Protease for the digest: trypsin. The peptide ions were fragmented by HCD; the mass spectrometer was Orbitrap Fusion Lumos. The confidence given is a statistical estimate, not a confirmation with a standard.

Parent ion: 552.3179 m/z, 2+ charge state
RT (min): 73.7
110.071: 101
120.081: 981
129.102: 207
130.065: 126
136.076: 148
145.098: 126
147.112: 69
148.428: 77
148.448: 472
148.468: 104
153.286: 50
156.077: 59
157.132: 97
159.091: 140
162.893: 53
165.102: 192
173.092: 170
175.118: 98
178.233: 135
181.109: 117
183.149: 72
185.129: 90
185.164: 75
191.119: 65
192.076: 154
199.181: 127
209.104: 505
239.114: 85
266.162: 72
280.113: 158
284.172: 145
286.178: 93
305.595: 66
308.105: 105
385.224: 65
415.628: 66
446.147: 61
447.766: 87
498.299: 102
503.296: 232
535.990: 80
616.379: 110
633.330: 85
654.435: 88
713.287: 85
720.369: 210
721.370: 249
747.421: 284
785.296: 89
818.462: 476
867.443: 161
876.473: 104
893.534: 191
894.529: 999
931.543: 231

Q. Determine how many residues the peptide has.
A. 11 amino acid residues.

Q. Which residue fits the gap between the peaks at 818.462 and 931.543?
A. The peaks are 113.081 apart, matching leucine or isoleucine (L/I) with residue mass 113.084.

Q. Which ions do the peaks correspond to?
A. 175.12: y1+ | 503.30: y5+ | 616.38: y6+ | 747.42: y7+ | 818.46: y8+ | 931.54: y9+ | 173.09: b2+ | 286.18: b3+ | 145.10: a2+

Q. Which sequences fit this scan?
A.
1. TALAMLSLGAR, 0.99

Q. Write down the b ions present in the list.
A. b2 and b3.

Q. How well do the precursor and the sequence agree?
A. Calculation gives m/z 552.3157, hence an error of +4.0 ppm.

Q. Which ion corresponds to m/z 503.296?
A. m/z 503.296 corresponds to y5+, i.e. the last 5 residues (SLGAR), charge 1+.

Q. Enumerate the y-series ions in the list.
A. y1, y5, y6, y7, y8 and y9.